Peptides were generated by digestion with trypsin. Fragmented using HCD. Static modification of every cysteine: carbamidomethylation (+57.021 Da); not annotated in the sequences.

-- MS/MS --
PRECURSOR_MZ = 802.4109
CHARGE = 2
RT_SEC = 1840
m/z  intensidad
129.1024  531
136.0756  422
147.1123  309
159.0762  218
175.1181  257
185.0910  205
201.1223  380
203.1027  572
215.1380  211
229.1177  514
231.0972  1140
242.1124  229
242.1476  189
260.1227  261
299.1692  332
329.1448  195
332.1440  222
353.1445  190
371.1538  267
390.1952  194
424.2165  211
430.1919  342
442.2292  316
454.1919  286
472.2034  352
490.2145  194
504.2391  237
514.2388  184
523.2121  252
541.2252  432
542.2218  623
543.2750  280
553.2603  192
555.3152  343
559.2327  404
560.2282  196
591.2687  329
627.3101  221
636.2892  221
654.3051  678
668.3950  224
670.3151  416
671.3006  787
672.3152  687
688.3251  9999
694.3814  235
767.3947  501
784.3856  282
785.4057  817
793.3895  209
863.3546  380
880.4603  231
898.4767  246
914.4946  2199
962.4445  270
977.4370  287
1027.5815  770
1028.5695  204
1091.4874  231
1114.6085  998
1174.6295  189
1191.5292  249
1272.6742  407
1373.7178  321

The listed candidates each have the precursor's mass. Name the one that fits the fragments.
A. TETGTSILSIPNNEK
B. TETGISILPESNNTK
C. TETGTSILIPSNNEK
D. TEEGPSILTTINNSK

C.

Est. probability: 0.99
Fragment ions: y1-H2O at 129.1024 | y1 at 147.1123 | int TG at 159.0762 | int PS at 185.0910 | int SI at 201.1223 | a2 at 203.1027 | b2 at 231.0972 | int TGT-H2O at 242.1124 | int TGT at 260.1227 | b3 at 332.1440 | b4-H2O at 371.1538 | y3 at 390.1952 | b5-H2O at 472.2034 | b5 at 490.2145 | y4 at 504.2391 | int PSNNE at 542.2218 | b6-H2O at 559.2327 | y5 at 591.2687 | y6-H2O at 670.3151 | y6-NH3 at 671.3006 | b7-H2O at 672.3152 | y6 at 688.3251 | y7-NH3 at 784.3856 | b8-H2O at 785.4057 | b9-H2O at 898.4767 | y8 at 914.4946 | y9 at 1027.5815 | y10 at 1114.6085 | y12 at 1272.6742 | y13 at 1373.7178